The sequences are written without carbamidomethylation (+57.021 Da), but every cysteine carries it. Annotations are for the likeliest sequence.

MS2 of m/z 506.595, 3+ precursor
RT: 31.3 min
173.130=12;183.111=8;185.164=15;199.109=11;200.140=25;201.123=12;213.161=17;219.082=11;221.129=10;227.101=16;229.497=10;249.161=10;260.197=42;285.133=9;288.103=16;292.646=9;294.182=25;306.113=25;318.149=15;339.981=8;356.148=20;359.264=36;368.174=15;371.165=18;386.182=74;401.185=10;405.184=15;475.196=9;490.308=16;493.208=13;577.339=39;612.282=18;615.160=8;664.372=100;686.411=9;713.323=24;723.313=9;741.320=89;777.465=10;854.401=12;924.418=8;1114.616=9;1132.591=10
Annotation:
mz,ion
260.197,y2 +LK
359.264,y3 +V
490.308,y4 +M
577.339,y5 +S
664.372,y6 +S
777.465,y7 +I
1132.591,y10 +PEE
386.182,b3 +TFH
612.282,b5 +PE
741.320,b6 +E
371.165,b6^2
854.401,b7 +I
368.174,b3-H2O
723.313,b6-H2O
221.129,a2
713.323,a6
173.130,int. IS-CO
183.111,int. IS-H2O
185.164,int. VL-CO
199.109,int. PE-CO
201.123,int. IS
213.161,int. VL
219.082,int. SM
227.101,int. PE
285.133,int. FH
288.103,int. SSM-H2O
306.113,int. SSM
318.149,int. SMV
356.148,int. PEE
405.184,int. SSMV
493.208,int. HPEE
ID: TFHPEEISSMVLK, probability 99%
Modified residues: none; Molecular formula: C68H108N16O21S; Matched intensity: 84%; Bond coverage: 8 of 12; Measured neutral mass: 1516.763 Da; Order taken from the database: T1-H3, P4-E5, L12-K13

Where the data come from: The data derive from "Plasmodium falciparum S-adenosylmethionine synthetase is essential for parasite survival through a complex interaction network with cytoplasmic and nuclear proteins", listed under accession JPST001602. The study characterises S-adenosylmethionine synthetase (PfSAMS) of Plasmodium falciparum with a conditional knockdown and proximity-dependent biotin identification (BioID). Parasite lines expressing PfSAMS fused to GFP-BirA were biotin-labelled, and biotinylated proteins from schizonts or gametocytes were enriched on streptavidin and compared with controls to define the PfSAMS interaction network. The sample: organism: Plasmodium falciparum; strain: NF54; extract: streptavidin pull-down of biotinylated proteins; method: nanoLC-MS/MS Orbitrap Exploris 480 DDA positive mode. The digest was prepared with trypsin. Fragmentation | HCD.